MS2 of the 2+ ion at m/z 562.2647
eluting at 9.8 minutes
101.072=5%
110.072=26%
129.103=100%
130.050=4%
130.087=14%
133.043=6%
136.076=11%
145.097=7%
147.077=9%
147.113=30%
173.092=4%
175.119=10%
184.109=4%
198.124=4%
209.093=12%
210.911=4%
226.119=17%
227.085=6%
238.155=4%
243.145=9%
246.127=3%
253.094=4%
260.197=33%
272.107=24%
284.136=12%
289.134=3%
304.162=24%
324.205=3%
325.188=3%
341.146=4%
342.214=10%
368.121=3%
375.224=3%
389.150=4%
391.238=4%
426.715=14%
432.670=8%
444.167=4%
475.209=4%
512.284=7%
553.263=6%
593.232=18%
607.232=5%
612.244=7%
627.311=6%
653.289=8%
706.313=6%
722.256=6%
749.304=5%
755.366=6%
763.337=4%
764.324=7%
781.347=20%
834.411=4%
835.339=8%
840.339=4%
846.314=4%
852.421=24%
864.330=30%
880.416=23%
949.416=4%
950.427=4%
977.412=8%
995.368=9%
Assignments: 147.113 is y1 | 260.197 is y2 | 375.224 is y3 | 512.284 is y4 | 627.311 is y5 | 755.366 is y6 | 852.421 is y7 | 426.715 is y7++ | 272.107 is b2 | 612.244 is b5 | 749.304 is b6 | 864.330 is b7 | 432.670 is b7++ | 977.412 is b8 | 129.103 is y1-H2O | 130.087 is y1-NH3 | 834.411 is y7-H2O | 846.314 is b7-H2O | 949.416 is a8 | 553.263 is prec-H2O++ | 341.146 is int. PQD | 368.121 is int. DHD | 593.232 is int. PQDHD | 706.313 is int. PQDHDI | 101.072 is imm Q | 110.072 is imm H | 950.427 is a8 isotope
Peptide call: C[+39.9949]KPQDHDIK
P(correct): 0.75

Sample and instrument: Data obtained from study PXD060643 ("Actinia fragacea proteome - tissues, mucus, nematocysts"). Derived from Actinia fragacea. The sample: extract: SDT buffer protein extract, trypsin digest. Digestion protease: trypsin. MS/MS on Q Exactive HF, fragmentation by HCD.